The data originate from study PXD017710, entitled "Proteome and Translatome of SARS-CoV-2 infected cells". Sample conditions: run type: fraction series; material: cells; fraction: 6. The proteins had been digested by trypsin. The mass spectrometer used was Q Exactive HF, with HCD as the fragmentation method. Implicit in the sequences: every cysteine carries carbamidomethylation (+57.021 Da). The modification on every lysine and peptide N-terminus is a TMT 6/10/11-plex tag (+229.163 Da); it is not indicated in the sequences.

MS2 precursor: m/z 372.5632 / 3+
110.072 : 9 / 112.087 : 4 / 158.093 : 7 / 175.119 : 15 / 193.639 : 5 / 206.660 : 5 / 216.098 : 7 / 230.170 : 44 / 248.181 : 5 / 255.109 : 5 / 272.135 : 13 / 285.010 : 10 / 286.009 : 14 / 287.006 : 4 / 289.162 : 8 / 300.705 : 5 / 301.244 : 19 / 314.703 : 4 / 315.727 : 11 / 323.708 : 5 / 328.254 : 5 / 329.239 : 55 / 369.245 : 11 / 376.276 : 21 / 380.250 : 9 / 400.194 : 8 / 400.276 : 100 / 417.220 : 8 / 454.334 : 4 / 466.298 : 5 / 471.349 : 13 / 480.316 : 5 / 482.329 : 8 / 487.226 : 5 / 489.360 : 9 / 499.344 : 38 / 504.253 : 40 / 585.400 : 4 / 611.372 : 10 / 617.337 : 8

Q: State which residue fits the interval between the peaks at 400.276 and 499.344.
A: gap=99.068; residue=valine (V); residue mass=99.068

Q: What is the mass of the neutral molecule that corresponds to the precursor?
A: 1114.668 Da, from (m/z − 1.00728) × 3.

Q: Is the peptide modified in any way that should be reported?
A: The answer is no.

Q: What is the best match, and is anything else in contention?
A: VAVLSQNR (confidence 99%)

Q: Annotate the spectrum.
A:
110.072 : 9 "none" / 112.087 : 4 "immonium R-NH3" / 158.093 : 7 "y1-NH3" / 175.119 : 15 "y1" / 193.639 : 5 "none" / 206.660 : 5 "none" / 216.098 : 7 "internal-SQ" / 230.170 : 44 "cleaved tag" / 248.181 : 5 "none" / 255.109 : 5 "none" / 272.135 : 13 "y2-NH3" / 285.010 : 10 "none" / 286.009 : 14 "none" / 287.006 : 4 "none" / 289.162 : 8 "y2" / 300.705 : 5 "none" / 301.244 : 19 "a1" / 314.703 : 4 "none" / 315.727 : 11 "none" / 323.708 : 5 "none" / 328.254 : 5 "none" / 329.239 : 55 "b1" / 369.245 : 11 "none" / 376.276 : 21 "none" / 380.250 : 9 "none" / 400.194 : 8 "y3-NH3" / 400.276 : 100 "b2" / 417.220 : 8 "y3" / 454.334 : 4 "none" / 466.298 : 5 "none" / 471.349 : 13 "a3" / 480.316 : 5 "none" / 482.329 : 8 "none" / 487.226 : 5 "y4-NH3" / 489.360 : 9 "none" / 499.344 : 38 "b3" / 504.253 : 40 "y4" / 585.400 : 4 "none" / 611.372 : 10 "none" / 617.337 : 8 "y5"

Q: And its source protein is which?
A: Acetyl-CoA acetyltransferase, cytosolic (ACAT2, Q9BWD1), residues 181 to 188.

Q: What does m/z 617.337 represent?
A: The peak at m/z 617.337 comes from y5, that is, the last 5 residues (LSQNR), charge 1+.

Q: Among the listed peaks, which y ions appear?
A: y1, y2, y3, y4 and y5.

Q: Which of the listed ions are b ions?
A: b1, b2 and b3.